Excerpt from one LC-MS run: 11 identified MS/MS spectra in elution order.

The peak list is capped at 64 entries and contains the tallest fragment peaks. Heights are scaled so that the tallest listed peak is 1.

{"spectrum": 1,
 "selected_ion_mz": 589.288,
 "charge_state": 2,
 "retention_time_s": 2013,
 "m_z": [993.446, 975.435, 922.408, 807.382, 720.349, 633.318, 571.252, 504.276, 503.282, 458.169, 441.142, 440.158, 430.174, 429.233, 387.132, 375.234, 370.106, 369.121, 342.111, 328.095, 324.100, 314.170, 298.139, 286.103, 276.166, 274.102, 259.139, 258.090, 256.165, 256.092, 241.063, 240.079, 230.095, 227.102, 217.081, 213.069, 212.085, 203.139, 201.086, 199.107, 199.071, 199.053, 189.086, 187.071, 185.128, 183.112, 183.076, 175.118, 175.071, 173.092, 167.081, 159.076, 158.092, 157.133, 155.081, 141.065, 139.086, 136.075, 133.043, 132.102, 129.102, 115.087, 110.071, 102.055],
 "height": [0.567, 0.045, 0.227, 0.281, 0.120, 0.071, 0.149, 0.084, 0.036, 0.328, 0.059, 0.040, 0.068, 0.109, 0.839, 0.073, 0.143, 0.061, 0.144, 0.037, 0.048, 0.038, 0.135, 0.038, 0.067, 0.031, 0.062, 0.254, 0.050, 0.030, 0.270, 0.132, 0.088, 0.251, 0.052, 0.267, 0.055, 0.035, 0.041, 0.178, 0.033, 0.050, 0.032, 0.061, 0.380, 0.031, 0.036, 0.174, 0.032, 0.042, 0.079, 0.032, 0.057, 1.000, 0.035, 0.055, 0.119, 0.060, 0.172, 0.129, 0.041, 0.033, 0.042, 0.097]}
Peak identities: 175.118 y1 +R, 276.166 y2 +T, 375.234 y3 +V, 504.276 y4 +E, 633.318 y5 +E, 720.349 y6 +S, 807.382 y7 +S, 922.408 y8 +D, 993.446 y9 +A, 185.128 b2 +AI, 256.165 b3 +A, 158.092 y1-NH3, 259.139 y2-NH3, 975.435 y9-H2O, 157.133 a2, 256.092 int(ADS-H2O), 274.102 int(ADS), 102.055 Imm-E
Top candidate: AIADSSEEVTR, 99%
Bond coverage: 9 of 10
Stretches of unproven order: A1-I2

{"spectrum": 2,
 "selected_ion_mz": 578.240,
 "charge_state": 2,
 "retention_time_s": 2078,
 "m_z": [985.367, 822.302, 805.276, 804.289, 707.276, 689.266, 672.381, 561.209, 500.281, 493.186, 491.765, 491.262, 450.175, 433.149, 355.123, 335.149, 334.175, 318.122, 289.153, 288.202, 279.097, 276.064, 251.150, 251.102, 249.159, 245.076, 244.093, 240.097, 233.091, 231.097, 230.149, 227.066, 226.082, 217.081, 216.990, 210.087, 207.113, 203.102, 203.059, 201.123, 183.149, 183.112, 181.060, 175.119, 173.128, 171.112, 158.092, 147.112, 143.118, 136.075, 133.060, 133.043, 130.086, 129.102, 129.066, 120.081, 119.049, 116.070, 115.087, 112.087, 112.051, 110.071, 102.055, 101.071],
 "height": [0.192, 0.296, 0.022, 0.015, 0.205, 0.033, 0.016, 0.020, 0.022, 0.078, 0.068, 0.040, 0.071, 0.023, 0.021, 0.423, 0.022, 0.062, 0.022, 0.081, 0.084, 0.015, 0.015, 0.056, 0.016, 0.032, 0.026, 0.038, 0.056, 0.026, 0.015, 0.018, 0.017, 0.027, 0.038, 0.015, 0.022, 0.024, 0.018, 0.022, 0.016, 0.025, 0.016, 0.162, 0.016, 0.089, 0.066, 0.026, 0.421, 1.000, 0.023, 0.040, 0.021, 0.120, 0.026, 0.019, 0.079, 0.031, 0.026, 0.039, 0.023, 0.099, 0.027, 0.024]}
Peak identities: 175.119 y1 +R, 335.149 y2 +C(+57.02), 450.175 y3 +D, 707.276 y5 +EQ, 822.302 y6 +D, 985.367 y7 +Y, 493.186 y7++, 171.112 b2 +GL, 334.175 b3 +Y, 158.092 y1-NH3, 318.122 y2-NH3, 433.149 y3-NH3, 561.209 y4-NH3, 805.276 y6-NH3, 143.118 a2, 217.081 int(DE-CO), 227.066 int(DE-H2O), 244.093 int(QD), 245.076 int(DE), 251.102 int(YD-CO), 276.064 int(DC(+57.02)), 279.097 int(YD), 101.071 Imm-Q, 102.055 Imm-E, 112.087 Imm-R-NH3, 133.043 Imm-C(cam), 136.075 Imm-Y
Top candidate: GLYDEQDC(+57.02)R, 99%
Bond coverage: 6 of 8
Organism: Brugia malayi
Stretches of unproven order: G1-L2, E5-Q6

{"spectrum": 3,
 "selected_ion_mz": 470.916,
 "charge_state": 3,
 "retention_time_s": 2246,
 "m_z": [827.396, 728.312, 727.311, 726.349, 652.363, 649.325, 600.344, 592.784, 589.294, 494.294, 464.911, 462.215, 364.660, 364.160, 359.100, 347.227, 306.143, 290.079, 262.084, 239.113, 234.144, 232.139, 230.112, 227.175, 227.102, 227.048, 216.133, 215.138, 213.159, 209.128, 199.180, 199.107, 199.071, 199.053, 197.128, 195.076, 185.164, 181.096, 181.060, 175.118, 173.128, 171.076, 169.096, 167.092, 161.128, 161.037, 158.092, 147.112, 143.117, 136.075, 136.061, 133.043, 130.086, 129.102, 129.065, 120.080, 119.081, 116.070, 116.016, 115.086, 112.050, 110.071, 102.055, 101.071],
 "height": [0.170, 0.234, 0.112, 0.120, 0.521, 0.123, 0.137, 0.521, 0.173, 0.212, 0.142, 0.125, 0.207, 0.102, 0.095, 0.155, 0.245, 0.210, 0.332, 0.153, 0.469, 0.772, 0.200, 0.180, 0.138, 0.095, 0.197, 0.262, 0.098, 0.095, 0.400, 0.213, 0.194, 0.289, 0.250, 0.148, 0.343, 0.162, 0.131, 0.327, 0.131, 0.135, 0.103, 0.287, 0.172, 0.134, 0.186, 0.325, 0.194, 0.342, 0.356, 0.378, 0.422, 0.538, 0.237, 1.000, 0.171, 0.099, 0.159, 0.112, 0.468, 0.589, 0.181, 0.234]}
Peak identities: 175.118 y1 +R, 232.139 y2 +G, 589.294 y5 +EID, 726.349 y6 +H, 827.396 y7 +T, 592.784 y10++ +TQQ, 649.325 y11++ +L, 227.175 b2 +IL, 158.092 y1-NH3, 199.180 a2, 464.911 precursor-H2O+++, 101.071 Imm-Q, 102.055 Imm-E, 110.071 Imm-H
Top candidate: ILTQQTHEIDGR, 99%
Bond coverage: 7 of 11
Organism: Brugia malayi
Stretches of unproven order: T3-Q5, E8-D10

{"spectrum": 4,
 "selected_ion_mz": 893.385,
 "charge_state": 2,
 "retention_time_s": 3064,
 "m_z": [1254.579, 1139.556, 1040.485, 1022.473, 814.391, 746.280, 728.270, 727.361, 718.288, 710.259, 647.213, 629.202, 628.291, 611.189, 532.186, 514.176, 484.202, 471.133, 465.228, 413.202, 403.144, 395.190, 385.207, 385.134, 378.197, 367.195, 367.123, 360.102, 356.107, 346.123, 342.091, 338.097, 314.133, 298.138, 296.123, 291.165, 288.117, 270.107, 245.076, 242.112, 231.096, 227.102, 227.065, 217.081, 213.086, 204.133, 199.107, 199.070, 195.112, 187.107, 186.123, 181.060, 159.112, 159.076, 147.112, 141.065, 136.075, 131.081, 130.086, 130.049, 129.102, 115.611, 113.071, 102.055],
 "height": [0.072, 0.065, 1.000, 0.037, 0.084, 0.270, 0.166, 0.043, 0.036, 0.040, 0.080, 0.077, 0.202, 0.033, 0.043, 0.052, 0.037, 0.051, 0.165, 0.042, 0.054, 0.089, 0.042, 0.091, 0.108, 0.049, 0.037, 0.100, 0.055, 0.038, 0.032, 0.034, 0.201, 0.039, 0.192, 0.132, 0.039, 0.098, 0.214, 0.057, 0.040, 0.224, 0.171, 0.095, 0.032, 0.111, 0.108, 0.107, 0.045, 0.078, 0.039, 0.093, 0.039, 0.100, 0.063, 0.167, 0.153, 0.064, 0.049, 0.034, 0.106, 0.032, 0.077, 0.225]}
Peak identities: 147.112 y1 +K, 204.133 y2 +G, 291.165 y3 +S, 378.197 y4 +S, 465.228 y5 +S, 628.291 y6 +Y, 727.361 y7 +V, 814.391 y8 +S, 1040.485 y10 +PE, 1139.556 y11 +V, 1254.579 y12 +D, 159.076 b2 +GT, 288.117 b3 +E, 403.144 b4 +D, 532.186 b5 +E, 647.213 b6 +D, 746.280 b7 +V, 129.102 y1-H2O, 130.086 y1-NH3, 186.123 y2-H2O, 187.107 y2-NH3, 1022.473 y10-H2O, 141.065 b2-H2O, 270.107 b3-H2O, 385.134 b4-H2O, 514.176 b5-H2O, 629.202 b6-H2O, 728.270 b7-H2O, 131.081 a2, 718.288 a7, 199.070 int(ES-H2O), 199.107 int(PE-CO), 213.086 int(TE-H2O), 217.081 int(ES), 227.065 int(ED-H2O), 227.102 int(PE), 231.096 int(TE), 245.076 int(ED), 296.123 int(PES-H2O), 314.133 int(PES), 342.091 int(DED-H2O), 346.123 int(TED), 360.102 int(DED), 413.202 int(VPES), 102.055 Imm-E, 136.075 Imm-Y
Top candidate: GTEDEDVPESVYSSSGK, 99%
Bond coverage: 14 of 16
Organism: Brugia malayi
Stretches of unproven order: G1-T2, P8-E9

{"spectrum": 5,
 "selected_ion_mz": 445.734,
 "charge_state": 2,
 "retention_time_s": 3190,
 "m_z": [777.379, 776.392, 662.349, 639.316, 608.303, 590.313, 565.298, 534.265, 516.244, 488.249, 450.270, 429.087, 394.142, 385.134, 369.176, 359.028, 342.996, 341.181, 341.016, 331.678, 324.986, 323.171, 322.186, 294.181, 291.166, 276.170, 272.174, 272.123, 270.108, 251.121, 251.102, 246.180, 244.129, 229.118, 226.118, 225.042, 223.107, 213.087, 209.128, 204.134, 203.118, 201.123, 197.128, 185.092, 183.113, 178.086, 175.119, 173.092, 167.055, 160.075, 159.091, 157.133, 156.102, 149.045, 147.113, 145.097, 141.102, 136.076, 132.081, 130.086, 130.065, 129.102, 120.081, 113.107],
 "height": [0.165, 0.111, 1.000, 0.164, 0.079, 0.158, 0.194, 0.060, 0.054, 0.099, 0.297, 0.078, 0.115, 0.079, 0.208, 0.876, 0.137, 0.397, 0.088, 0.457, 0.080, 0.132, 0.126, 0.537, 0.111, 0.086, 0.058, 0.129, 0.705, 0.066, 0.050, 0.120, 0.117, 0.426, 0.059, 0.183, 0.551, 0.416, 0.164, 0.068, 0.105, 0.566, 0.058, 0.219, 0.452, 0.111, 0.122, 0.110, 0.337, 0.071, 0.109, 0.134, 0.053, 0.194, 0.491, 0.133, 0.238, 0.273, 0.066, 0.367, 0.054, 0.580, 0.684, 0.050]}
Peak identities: 147.113 y1 +K, 294.181 y2 +F, 450.270 y4 +GV, 565.298 y5 +D, 662.349 y6 +P, 331.678 y6++, 777.379 y7 +D, 229.118 b2 +ID, 129.102 y1-H2O, 130.086 y1-NH3, 276.170 y2-H2O, 201.123 a2, 270.108 int(PDG), 272.123 int(DGV), 369.176 int(PDGV), 385.134 int(DPDG), 516.244 int(PDGVF), 120.081 Imm-F
Top candidate: IDPDGVFK, 99%
Bond coverage: 6 of 7
Organism: Brugia malayi
Stretches of unproven order: G5-V6

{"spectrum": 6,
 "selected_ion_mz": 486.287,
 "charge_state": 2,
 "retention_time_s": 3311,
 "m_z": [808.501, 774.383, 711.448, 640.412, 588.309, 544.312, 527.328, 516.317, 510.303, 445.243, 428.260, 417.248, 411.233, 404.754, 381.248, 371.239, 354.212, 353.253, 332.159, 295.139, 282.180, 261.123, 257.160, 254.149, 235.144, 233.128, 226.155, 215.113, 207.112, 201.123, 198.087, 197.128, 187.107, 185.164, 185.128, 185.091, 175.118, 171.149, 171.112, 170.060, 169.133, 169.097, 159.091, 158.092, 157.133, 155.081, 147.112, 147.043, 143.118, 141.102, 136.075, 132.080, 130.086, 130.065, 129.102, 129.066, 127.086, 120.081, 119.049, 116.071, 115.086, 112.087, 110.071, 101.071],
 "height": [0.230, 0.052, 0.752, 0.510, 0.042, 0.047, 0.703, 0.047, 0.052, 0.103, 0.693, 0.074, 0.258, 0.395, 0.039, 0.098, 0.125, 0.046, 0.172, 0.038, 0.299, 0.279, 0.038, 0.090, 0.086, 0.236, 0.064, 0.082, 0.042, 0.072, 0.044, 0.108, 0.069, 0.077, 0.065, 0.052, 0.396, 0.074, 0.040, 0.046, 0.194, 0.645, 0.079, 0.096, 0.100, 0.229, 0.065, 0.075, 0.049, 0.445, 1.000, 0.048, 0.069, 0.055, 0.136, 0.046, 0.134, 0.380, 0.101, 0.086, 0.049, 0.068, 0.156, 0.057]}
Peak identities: 175.118 y1 +R, 371.239 y3 +PV, 428.260 y4 +G, 527.328 y5 +V, 640.412 y6 +L, 711.448 y7 +A, 808.501 y8 +P, 404.754 y8++, 261.123 b2 +YP, 332.159 b3 +A, 445.243 b4 +L, 544.312 b5 +V, 158.092 y1-NH3, 257.160 y2-NH3, 354.212 y3-NH3, 411.233 y4-NH3, 510.303 y5-NH3, 233.128 a2, 417.248 a4, 516.317 a5, 127.086 int(GP-CO), 141.102 int(PA-CO), 155.081 int(GP), 157.133 int(AL-CO), 169.097 int(PA), 169.133 int(PV-CO), 185.128 int(AL), 197.128 int(PV), 254.149 int(VGP), 282.180 int(PAL), 381.248 int(PALV), 112.087 Imm-R-NH3, 136.075 Imm-Y
Top candidate: YPALVGPVR, 99%
Bond coverage: 7 of 8
Organism: Brugia malayi
Stretches of unproven order: P7-V8

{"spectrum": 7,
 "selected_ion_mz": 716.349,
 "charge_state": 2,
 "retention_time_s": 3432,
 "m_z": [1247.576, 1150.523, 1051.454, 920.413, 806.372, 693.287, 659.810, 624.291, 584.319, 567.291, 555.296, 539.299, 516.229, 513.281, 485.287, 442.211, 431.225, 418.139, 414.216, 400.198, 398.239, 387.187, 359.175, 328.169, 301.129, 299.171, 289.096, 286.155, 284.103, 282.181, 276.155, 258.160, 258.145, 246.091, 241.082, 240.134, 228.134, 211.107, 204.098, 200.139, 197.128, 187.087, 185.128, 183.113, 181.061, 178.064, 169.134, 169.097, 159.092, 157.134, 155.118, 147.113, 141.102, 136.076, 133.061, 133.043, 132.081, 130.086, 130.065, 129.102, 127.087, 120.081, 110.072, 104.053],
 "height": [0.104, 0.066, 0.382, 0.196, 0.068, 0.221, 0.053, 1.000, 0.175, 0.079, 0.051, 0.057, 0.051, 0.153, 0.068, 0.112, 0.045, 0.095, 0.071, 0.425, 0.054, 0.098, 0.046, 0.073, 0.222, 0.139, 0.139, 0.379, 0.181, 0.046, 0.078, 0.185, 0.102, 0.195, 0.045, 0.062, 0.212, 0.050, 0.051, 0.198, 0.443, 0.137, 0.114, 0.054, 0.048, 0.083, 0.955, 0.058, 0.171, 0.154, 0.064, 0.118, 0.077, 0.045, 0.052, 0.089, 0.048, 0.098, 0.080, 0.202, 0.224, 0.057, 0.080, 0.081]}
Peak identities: 147.113 y1 +K, 276.155 y2 +E, 693.287 y5 +C(+57.02)QE, 806.372 y6 +I, 920.413 y7 +N, 1051.454 y8 +M, 1150.523 y9 +V, 1247.576 y10 +P, 624.291 y10++, 659.810 y11++ +A, 185.128 b2 +LA, 282.181 b3 +P, 129.102 y1-H2O, 130.086 y1-NH3, 258.145 y2-H2O, 387.187 y3-H2O, 516.229 y4-NH3, 157.134 a2, 328.169 int(PVM), 359.175 int(MNI), 418.139 int(C(+57.02)QE), 442.211 int(PVMN), 555.296 int(PVMNI), 104.053 Imm-M, 133.043 Imm-C(cam)
Top candidate: LAPVMNIC(+57.02)QEEK, 99%
Bond coverage: 9 of 11
Stretches of unproven order: C8-E10

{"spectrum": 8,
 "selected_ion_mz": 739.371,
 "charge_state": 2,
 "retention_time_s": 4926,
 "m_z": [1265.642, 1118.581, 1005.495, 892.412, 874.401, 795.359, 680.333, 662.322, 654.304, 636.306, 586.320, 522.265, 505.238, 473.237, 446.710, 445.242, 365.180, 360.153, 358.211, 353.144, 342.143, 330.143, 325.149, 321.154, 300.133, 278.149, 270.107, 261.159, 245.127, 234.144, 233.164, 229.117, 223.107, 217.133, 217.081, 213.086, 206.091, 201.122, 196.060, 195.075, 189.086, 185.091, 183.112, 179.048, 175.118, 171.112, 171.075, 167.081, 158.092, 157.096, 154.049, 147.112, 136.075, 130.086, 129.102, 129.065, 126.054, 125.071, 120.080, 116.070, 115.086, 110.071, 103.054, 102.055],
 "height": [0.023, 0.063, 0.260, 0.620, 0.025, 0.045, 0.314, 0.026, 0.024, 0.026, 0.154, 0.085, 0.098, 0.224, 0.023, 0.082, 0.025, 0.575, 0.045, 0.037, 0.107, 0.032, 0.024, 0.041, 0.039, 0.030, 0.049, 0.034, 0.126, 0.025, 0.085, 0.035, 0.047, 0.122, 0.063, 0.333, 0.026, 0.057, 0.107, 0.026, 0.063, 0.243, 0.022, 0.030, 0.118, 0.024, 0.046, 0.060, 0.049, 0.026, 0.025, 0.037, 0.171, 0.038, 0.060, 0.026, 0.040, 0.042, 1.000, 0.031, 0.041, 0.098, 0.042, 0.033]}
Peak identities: 175.118 y1 +R, 522.265 y4 +PSY, 680.333 y6 +GT, 795.359 y7 +D, 892.412 y8 +P, 446.710 y8++, 1005.495 y9 +L, 1118.581 y10 +I, 1265.642 y11 +F, 213.086 b2 +DP, 360.153 b3 +F, 473.237 b4 +I, 586.320 b5 +L, 158.092 y1-NH3, 321.154 y2-NH3, 505.238 y4-NH3, 662.322 y6-H2O, 874.401 y8-H2O, 195.075 b2-H2O, 342.143 b3-H2O, 185.091 a2, 445.242 a4, 217.133 int(PF-CO), 233.164 int(FI-CO), 245.127 int(PF), 261.159 int(FI), 270.107 int(PDG), 358.211 int(PFI), 120.080 Imm-F, 136.075 Imm-Y
Top candidate: DPFILPDGTPSYR, 99%
Bond coverage: 8 of 12
Organism: Brugia malayi
Stretches of unproven order: D1-P2, G8-T9, P10-Y12

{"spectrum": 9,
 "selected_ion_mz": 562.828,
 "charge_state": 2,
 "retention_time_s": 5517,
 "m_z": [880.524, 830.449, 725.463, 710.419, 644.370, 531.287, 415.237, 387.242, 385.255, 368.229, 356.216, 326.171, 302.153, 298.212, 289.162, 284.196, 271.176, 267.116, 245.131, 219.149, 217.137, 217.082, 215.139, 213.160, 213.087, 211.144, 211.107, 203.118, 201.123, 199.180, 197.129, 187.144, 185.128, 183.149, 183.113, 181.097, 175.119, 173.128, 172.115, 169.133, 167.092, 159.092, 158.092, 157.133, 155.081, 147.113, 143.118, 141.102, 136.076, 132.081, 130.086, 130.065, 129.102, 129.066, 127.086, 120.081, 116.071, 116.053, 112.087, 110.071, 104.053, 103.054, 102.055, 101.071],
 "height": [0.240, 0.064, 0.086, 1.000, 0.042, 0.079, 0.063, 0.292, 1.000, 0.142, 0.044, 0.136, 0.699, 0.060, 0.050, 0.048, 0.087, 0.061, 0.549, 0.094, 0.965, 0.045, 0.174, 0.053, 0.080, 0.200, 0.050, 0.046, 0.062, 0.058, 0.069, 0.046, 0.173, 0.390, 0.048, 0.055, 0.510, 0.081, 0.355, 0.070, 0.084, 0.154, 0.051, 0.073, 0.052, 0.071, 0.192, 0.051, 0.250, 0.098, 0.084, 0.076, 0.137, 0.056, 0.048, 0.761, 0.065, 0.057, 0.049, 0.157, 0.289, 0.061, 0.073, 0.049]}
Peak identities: 175.119 y1 +R, 385.255 y3 +PI, 710.419 y6 +PLD, 880.524 y8 +GI, 245.131 b2 +ML, 302.153 b3 +G, 415.237 b4 +I, 158.092 y1-NH3, 271.176 y2-NH3, 368.229 y3-NH3, 217.137 a2, 387.242 a4, 183.149 int(IP-CO), 211.144 int(IP), 213.087 int(DP), 284.196 int(LGI), 326.171 int(PLD), 104.053 Imm-M, 112.087 Imm-R-NH3
Top candidate: MLGIPLDPIR, 95%
Bond coverage: 5 of 9
Organism: Brugia malayi
Stretches of unproven order: M1-L2, P5-D7, P8-I9

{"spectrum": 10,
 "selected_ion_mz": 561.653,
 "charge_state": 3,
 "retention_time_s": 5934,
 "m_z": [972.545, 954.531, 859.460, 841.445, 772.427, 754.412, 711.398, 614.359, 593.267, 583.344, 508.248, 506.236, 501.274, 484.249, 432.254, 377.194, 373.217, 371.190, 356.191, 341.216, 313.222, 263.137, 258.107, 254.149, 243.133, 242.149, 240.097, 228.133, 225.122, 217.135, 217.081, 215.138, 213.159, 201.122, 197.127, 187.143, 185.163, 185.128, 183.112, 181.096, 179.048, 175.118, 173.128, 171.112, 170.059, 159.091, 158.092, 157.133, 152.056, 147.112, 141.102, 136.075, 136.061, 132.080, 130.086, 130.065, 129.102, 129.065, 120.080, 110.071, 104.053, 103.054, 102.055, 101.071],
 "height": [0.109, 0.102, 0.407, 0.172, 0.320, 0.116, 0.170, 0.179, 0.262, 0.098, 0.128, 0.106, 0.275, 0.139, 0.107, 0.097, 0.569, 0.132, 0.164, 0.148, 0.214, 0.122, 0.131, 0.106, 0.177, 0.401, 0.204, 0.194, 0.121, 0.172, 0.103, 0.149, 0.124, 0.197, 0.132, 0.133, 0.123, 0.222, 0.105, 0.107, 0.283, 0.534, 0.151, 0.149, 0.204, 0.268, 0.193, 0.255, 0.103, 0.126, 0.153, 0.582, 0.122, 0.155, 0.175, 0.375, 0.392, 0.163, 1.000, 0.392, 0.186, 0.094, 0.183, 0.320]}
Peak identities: 175.118 y1 +R, 373.217 y3 +PT, 501.274 y4 +Q, 614.359 y5 +L, 772.427 y7 +GT, 859.460 y8 +S, 972.545 y9 +L, 185.128 b2 +IA, 242.149 b3 +G, 341.216 b4 +V, 583.344 b6 +LE, 711.398 b7 +Q, 158.092 y1-NH3, 356.191 y3-NH3, 484.249 y4-NH3, 754.412 y7-H2O, 841.445 y8-H2O, 954.531 y9-H2O, 157.133 a2, 313.222 a4, 228.133 int(AGV), 371.190 int(LEQ), 101.071 Imm-Q, 102.055 Imm-E
Top candidate: IAGVLEQLSGTLQPTR, 99%
Bond coverage: 11 of 15
Stretches of unproven order: I1-A2, L5-E6, G10-T11, P14-T15

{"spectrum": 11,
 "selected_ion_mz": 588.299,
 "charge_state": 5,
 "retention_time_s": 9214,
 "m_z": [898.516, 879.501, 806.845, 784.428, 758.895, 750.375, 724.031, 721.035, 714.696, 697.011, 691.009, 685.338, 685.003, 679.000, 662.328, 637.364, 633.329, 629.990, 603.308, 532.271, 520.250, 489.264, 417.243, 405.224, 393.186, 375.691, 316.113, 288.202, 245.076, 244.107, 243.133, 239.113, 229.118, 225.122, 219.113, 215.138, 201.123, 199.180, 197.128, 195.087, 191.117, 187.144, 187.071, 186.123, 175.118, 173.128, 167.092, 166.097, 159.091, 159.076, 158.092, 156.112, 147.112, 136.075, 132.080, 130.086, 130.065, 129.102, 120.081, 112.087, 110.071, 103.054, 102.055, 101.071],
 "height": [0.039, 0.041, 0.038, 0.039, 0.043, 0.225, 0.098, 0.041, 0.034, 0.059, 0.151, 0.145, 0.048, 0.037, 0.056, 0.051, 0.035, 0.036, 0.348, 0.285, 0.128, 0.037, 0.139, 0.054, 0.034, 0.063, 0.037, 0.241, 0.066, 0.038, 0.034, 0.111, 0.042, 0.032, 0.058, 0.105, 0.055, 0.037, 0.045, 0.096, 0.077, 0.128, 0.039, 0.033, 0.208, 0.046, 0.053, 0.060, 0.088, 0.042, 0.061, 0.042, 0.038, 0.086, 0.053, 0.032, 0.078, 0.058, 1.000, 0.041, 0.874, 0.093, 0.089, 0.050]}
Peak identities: 175.118 y1 +R, 288.202 y2 +I, 417.243 y3 +E, 532.271 y4 +D, 603.308 y5 +A, 750.375 y6 +F, 375.691 y6++, 239.113 b2 +HT, 637.364 b6, 784.428 b7 +F, 697.011 b20+++, 158.092 y1-NH3, 393.186 b4-H2O, 879.501 b8-H2O, 758.895 b15-H2O++, 159.076 int(TG), 167.092 int(HG-CO), 187.071 int(AD), 187.144 int(TI-CO), 191.117 int(FA-CO), 195.087 int(HG), 197.128 int(TI-H2O), 215.138 int(TI), 219.113 int(FA), 225.122 int(EI-H2O), 243.133 int(EI), 244.107 int(GW), 245.076 int(DE), 316.113 int(ADE), 102.055 Imm-E, 110.071 Imm-H, 112.087 Imm-R-NH3, 120.081 Imm-F, 159.091 Imm-W
Top candidate: HTATIIFLHGLGDTGHGWSSVFADEIR, 90%
Bond coverage: 10 of 26
Organism: Brugia malayi
Stretches of unproven order: H1-T2, A3-I6, L8-S20

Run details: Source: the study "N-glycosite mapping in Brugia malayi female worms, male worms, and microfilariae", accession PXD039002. Origin (species): Brugia malayi. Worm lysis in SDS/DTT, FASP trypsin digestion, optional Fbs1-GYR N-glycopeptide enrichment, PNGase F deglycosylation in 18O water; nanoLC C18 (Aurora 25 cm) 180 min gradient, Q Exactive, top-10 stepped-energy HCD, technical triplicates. Conditions of this sample: material: microfilariae; time: microfilariae; treatment: PNGase F deglycosylation in 18O water; extract: total tryptic peptides (no enrichment). The peptides result from digestion with trypsin. Instrument used: Q Exactive. Fragmentation used: HCD.